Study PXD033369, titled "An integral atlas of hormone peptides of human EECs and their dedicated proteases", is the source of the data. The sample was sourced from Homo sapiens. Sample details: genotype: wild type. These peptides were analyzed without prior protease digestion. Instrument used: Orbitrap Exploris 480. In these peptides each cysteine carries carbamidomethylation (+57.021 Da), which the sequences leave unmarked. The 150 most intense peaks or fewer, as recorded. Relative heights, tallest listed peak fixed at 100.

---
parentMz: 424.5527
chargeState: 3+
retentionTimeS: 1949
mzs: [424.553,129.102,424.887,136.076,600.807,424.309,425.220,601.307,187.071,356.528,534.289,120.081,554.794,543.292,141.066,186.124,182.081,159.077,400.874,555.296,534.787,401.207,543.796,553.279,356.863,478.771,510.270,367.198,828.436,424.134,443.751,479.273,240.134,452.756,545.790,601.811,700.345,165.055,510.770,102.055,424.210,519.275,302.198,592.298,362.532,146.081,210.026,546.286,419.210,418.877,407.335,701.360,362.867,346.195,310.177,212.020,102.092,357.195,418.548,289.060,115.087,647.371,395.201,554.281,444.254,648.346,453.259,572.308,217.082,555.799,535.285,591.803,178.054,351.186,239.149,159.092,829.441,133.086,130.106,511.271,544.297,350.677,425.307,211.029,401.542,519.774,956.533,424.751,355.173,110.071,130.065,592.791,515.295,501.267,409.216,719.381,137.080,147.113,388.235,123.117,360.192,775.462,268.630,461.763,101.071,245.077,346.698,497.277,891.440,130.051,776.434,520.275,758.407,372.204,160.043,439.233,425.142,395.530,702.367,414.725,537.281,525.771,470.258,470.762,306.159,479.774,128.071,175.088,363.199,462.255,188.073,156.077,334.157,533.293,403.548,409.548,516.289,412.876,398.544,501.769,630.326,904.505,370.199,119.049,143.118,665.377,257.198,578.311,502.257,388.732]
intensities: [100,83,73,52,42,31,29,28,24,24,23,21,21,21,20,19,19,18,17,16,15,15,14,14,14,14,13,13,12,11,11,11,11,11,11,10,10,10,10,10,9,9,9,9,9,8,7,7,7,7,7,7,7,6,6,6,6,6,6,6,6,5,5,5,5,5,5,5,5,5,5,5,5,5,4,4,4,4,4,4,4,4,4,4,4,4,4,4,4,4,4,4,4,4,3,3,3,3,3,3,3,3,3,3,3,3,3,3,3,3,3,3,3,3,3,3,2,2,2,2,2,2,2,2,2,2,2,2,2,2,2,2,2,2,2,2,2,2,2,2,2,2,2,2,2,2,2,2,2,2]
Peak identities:
102.055 → Imm-E
120.081 → Imm-F
136.076 → Imm-Y
137.080 → Imm-Y M+1
159.077 → a2
159.092 → Imm-W
182.081 → y1
186.124 → int(GK)
187.071 → b2
188.073 → b2 M+1
217.082 → int(DE-CO)
245.077 → int(DE)
257.198 → int(KK)
268.630 → y4-NH3²⁺
306.159 → int(FW-CO)
310.177 → y2
334.157 → int(FW)
350.677 → y5²⁺
351.186 → b6-H2O²⁺
360.192 → b6²⁺
362.532 → y8³⁺
362.867 → y8³⁺ M+1
363.199 → y8³⁺ M+2
367.198 → y3
372.204 → int(WGK)
400.874 → y9³⁺
401.207 → y9³⁺ M+1
401.542 → y9³⁺ M+2
414.725 → y6²⁺
418.548 → prec-H2O³⁺
418.877 → prec-NH3³⁺
419.210 → prec-NH3³⁺ M+1
424.553 → prec³⁺
424.887 → prec³⁺ M+1
425.220 → prec³⁺ M+2
470.258 → y7-NH3²⁺
470.762 → y7-NH3²⁺ M+1
478.771 → y7²⁺
479.273 → y7²⁺ M+1
479.774 → y7²⁺ M+2
501.267 → int(DEKK)
519.275 → int(KFWG)
520.275 → int(KFWG) M+1
534.289 → y8-H2O²⁺
534.787 → y8-H2O²⁺ M+1
535.285 → y8-H2O²⁺ M+2
537.281 → b9-NH3²⁺
543.292 → y8²⁺
543.796 → y8²⁺ M+1
544.297 → y8²⁺ M+2
545.790 → b9²⁺
553.279 → y4
554.281 → y4 M+1
572.308 → b5
591.803 → y9-H2O²⁺
592.298 → y9-NH3²⁺
600.807 → y9²⁺
601.307 → y9²⁺ M+1
601.811 → y9²⁺ M+2
700.345 → y5
701.360 → b6-H2O
702.367 → b6-H2O M+1
719.381 → b6
828.436 → y6
829.441 → y6 M+1
956.533 → y7
Match: ADEKKFWGKY, 99%
Molecular formula: C61H86N14O16; Theoretical neutral mass: 1270.6346 Da; Precursor error: +1.3 ppm; Backbone bonds with an ion: 9 of 9; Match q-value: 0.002; Protein match: Albumin (ALB, P02769); Location: 152-161; Species: Bos taurus; Observed mass: 1270.636 Da; Order not fixed by the main ion series: none